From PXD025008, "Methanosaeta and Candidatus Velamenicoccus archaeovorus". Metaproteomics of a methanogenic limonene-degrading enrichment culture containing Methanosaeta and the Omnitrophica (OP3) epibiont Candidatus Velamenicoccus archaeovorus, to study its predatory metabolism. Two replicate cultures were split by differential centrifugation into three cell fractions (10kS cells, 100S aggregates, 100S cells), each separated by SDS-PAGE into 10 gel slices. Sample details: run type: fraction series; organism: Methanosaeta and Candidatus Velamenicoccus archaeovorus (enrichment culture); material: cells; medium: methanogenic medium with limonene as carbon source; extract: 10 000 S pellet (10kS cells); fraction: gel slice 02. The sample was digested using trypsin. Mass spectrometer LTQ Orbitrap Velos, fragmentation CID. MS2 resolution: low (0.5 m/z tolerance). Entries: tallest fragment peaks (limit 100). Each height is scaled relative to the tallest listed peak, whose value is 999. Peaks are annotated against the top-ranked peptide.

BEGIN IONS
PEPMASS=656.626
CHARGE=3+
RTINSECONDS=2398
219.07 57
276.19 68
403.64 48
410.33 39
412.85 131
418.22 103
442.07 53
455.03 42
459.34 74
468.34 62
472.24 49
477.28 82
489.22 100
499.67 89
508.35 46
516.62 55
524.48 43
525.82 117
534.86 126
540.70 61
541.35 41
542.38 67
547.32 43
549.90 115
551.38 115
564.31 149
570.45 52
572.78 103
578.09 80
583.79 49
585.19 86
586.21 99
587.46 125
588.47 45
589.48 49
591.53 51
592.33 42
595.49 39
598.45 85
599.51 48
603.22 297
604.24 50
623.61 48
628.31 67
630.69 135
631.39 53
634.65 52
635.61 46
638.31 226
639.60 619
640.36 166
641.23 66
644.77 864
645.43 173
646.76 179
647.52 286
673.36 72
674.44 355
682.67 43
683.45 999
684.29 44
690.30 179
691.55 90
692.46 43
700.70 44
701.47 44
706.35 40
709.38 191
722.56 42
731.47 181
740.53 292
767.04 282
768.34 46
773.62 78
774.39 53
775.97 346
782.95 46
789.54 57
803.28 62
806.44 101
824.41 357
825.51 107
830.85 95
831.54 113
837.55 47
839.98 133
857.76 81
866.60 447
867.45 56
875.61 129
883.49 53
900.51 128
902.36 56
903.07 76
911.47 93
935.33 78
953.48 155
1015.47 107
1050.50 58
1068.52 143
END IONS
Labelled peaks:
* 219.07 = b2
* 276.19 = y2
* 412.85 = y7++
* 418.22 = b4
* 472.24 = b5-NH3
* 477.28 = y8++
* 489.22 = b5
* 534.86 = y9++
* 551.38 = y4
* 572.78 = b11++
* 585.19 = b6-H2O
* 586.21 = b6-NH3
* 603.22 = b6
* 604.24 = b6 iso1
* 639.60 = y11++
* 674.44 = y12-H2O++
* 683.45 = y12++
* 690.30 = b7
* 709.38 = y6
* 731.47 = y13-H2O++
* 740.53 = y13++
* 767.04 = y14-H2O++
* 775.97 = y14++
* 806.44 = y7-H2O
* 824.41 = y7
* 825.51 = y7 iso1
* 839.98 = y15++
* 866.60 = y16-H2O++
* 875.61 = y16++
* 900.51 = b9
* 911.47 = b17++
* 953.48 = y8
* 1015.47 = b10
* 1068.52 = y9
Sequence: SMAQANSPLDEDGTFQEK
Confidence in the match: 99%
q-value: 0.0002
Neutral mass: 1966.856 Da
Residues whose order the peaks leave open: S1-M2, P8-L9, G13-T14, F15-Q16